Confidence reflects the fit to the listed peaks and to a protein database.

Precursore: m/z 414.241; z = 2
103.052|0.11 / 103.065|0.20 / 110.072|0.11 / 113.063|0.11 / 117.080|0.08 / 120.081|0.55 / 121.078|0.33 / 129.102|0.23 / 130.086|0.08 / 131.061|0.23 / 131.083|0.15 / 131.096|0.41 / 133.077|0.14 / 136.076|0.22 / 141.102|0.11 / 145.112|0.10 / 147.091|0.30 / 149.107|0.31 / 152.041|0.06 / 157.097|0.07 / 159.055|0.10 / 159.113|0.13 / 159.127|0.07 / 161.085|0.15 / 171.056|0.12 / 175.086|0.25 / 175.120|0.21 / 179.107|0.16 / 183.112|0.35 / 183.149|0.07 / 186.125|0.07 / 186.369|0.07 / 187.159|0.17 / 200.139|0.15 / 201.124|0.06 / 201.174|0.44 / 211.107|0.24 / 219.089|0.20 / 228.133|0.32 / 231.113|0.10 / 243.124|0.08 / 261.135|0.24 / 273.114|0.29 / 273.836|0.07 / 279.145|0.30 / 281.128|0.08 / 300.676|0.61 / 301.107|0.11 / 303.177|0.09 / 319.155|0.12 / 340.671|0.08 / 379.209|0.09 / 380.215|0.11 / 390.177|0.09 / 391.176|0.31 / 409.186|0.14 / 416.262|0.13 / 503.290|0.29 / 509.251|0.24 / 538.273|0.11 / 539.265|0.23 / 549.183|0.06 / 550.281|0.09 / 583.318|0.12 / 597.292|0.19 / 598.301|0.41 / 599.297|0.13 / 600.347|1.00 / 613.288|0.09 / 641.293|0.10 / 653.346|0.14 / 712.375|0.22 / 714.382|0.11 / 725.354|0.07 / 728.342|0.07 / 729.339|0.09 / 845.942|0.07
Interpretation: LNPSLQR
Confidence in the match: 99%
PTMs: none; Calculated mass: 826.4661 Da; Matched intensity: 23%; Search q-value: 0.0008; Protein match: ABC transporter domain-containing protein (LOC112291547, A0A7I4ANB0); Protein positions: 596-602; Neutral mass: 826.467 Da; Order not shown by the fragments: none
Peak identities:
y1 175.12
y2 303.18
y3 416.26
y4 503.29
y5 600.35
y5^2 300.68
y6 714.38
b2 228.13
y5-NH3 583.32
b2-NH3 211.11
a2 200.14

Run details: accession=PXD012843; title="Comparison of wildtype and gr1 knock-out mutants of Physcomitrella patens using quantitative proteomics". The sample comes from Physcomitrium patens. Experimental condition: material: protonema; treatment: low light; mixed genotypes: wild type background (plastid roGFP2 sensor line) and gr1 knockout. The digest was prepared with trypsin. For these measurements the instrument was Q Exactive and fragmentation was done by HCD.